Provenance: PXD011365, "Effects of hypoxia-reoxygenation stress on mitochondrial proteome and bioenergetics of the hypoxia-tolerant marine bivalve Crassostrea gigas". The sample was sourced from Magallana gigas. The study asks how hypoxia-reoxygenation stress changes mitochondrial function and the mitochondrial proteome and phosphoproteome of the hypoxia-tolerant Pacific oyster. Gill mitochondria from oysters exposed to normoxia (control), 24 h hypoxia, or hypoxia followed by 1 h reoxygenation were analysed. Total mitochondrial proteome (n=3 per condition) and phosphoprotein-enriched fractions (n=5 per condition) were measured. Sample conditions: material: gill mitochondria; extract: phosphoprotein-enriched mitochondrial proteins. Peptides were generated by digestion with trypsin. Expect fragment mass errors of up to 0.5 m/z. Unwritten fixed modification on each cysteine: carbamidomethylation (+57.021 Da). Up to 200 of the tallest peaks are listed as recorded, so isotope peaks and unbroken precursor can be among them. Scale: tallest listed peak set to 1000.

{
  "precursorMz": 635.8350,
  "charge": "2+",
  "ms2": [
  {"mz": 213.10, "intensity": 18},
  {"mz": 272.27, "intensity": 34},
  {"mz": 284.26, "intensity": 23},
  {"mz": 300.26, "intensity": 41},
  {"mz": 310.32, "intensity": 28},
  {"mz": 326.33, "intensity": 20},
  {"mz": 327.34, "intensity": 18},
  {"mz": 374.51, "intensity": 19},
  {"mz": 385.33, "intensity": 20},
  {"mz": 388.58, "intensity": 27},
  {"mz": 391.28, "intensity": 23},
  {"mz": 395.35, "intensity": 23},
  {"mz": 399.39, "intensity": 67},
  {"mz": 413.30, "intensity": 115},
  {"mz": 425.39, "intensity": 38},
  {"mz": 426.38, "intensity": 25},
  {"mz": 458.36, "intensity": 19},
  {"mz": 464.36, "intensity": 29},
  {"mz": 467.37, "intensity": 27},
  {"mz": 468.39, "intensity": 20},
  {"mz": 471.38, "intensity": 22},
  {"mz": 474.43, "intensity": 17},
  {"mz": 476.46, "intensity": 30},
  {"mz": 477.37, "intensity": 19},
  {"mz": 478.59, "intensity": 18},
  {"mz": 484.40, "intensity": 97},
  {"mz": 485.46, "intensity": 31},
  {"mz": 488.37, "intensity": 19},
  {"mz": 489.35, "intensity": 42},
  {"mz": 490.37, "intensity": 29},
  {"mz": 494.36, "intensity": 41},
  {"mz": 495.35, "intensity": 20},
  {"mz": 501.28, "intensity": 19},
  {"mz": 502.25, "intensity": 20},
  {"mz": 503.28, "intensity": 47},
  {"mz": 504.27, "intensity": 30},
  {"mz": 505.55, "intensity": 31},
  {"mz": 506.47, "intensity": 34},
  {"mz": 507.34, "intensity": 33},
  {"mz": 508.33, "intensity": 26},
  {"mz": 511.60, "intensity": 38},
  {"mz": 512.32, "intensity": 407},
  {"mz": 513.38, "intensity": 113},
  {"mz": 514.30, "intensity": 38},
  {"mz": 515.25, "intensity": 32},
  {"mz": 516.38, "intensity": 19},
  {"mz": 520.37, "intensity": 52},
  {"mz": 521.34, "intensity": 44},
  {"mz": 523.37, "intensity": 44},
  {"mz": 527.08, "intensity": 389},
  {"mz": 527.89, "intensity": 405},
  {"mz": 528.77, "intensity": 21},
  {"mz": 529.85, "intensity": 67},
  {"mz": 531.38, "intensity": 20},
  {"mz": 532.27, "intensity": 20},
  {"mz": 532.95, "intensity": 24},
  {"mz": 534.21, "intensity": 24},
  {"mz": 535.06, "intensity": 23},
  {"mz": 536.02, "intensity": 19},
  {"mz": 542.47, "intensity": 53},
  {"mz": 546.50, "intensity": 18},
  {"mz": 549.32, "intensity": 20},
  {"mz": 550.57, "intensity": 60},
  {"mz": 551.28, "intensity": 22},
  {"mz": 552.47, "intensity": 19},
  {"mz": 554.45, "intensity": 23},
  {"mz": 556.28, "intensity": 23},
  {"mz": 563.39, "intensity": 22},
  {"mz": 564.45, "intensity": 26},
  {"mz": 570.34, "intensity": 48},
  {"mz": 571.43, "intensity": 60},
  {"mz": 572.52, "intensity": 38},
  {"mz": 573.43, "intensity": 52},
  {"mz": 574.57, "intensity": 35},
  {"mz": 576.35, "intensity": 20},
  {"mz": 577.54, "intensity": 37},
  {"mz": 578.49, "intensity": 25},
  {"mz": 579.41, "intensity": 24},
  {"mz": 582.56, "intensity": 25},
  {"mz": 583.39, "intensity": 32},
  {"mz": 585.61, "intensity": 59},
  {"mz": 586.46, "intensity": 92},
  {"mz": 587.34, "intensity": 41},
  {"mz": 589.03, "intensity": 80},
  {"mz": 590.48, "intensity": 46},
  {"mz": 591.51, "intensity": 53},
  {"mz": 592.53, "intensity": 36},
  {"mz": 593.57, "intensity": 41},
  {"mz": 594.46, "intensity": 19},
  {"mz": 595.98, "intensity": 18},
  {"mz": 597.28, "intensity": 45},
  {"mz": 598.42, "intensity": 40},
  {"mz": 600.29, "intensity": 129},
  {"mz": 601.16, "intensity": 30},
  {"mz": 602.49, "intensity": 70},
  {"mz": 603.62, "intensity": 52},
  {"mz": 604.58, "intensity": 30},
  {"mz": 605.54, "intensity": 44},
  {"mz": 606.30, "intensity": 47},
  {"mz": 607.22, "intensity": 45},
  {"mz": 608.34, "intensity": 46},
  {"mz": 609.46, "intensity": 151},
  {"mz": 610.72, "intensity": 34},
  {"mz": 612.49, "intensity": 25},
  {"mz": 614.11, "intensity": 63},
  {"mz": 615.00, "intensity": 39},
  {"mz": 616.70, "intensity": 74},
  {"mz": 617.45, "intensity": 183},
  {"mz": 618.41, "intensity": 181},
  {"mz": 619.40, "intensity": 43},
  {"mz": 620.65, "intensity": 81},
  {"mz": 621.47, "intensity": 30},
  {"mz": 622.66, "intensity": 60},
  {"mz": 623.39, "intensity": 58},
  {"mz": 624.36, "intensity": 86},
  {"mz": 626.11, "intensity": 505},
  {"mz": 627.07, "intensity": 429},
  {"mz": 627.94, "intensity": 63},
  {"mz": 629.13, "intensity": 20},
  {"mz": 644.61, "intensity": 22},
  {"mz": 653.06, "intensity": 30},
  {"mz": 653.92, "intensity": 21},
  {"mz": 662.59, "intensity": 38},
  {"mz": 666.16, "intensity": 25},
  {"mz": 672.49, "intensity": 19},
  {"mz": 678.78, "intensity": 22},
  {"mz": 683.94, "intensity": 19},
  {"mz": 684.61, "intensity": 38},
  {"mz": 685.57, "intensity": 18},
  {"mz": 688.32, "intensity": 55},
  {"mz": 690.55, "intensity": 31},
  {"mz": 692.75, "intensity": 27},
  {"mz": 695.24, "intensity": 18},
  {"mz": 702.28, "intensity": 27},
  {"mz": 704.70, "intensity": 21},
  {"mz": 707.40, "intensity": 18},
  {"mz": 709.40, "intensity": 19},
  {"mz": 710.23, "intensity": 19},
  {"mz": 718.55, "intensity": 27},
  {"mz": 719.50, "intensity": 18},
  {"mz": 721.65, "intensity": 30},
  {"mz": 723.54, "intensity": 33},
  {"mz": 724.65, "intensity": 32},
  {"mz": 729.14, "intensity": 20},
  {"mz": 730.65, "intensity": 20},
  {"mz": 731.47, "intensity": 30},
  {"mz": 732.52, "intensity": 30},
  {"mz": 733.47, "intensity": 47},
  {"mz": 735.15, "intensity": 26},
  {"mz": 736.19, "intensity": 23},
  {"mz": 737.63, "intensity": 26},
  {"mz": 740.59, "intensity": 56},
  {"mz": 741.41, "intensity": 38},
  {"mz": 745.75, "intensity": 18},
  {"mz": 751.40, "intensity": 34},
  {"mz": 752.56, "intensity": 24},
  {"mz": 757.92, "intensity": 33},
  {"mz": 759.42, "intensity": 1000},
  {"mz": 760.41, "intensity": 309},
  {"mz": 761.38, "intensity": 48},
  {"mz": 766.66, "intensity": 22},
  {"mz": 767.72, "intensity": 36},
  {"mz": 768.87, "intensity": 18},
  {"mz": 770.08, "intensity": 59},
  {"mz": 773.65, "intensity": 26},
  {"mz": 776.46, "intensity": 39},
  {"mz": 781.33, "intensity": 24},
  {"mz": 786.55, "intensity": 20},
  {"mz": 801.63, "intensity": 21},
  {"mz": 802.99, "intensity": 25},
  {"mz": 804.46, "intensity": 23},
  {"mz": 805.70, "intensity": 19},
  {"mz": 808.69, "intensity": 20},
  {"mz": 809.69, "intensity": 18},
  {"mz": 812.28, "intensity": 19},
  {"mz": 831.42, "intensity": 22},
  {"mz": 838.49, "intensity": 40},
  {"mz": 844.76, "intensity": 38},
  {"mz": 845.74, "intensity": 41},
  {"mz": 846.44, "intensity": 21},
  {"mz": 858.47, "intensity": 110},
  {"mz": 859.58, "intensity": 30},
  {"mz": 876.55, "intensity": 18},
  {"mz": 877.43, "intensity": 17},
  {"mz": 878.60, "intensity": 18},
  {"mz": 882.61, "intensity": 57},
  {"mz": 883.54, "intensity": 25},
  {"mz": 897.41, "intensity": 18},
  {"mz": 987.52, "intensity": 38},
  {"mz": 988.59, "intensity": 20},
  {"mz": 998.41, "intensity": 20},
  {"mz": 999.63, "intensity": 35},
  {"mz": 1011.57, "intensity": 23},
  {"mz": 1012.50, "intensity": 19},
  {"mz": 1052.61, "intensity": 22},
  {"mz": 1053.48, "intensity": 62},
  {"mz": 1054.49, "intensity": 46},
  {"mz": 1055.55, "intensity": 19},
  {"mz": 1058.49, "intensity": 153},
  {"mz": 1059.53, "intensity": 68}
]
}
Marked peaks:
- b3, 284.26
- a4, 385.33
- b4, 413.30
- a5, 484.40
- b5, 512.32
- b5 13C, 513.38
- y5, 520.37
- y12²⁺, 586.46
- b6, 609.46
- b8-H2O, 733.47
- y8, 759.42
- y8 13C, 760.41
- y9, 858.47
- y9 13C, 859.58
- y10, 987.52
- y10 13C, 988.59
- y11, 1058.49
- y11 13C, 1059.53
Proposed peptides:
- VIAEVPAADNGSK [firm, 99%]
Error: -0.8 ppm
Bond coverage: 7 of 12
Measured neutral mass: 1269.655 Da
Order taken from the database: D9-K13